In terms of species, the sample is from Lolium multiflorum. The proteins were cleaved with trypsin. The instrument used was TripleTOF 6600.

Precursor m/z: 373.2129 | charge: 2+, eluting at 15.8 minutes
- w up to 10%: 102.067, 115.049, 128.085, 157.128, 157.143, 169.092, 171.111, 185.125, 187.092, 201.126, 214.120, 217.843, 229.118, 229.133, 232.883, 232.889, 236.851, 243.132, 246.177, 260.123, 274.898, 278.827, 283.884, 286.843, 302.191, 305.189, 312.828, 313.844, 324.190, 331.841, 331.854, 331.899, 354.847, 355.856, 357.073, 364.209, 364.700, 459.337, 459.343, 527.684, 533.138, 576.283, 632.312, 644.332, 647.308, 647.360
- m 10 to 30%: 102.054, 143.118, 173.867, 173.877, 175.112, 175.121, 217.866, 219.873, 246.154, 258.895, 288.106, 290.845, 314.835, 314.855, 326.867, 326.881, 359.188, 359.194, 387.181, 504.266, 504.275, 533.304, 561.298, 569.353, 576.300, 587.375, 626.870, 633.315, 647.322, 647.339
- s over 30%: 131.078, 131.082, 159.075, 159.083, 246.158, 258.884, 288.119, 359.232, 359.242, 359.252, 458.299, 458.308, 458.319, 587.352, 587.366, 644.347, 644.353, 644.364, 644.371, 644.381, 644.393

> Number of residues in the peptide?
7 residues long.

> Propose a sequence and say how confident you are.
1. TGEVIAR - 99%

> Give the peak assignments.
102.054 -> imm(E) | 131.082 -> a2 | 159.075 -> b2 | 175.121 -> y1 | 229.133 -> y2-17 | 246.158 -> y2 | 260.123 -> a3 | 288.119 -> b3 | 359.194 -> a4 | 359.242 -> y3 | 364.209 -> precursor-18^2 | 364.700 -> precursor-17^2 | 387.181 -> b4 | 458.308 -> y4 | 569.353 -> y5-18 | 587.352 -> y5 | 644.371 -> y6

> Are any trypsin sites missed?
No missed cleavages.

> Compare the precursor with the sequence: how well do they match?
The calculated m/z is 373.2138, so the error is -2.4 ppm.

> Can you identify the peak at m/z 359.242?
The annotation at m/z 359.242 is y3, which stands for the last 3 residues (IAR), charge 1+.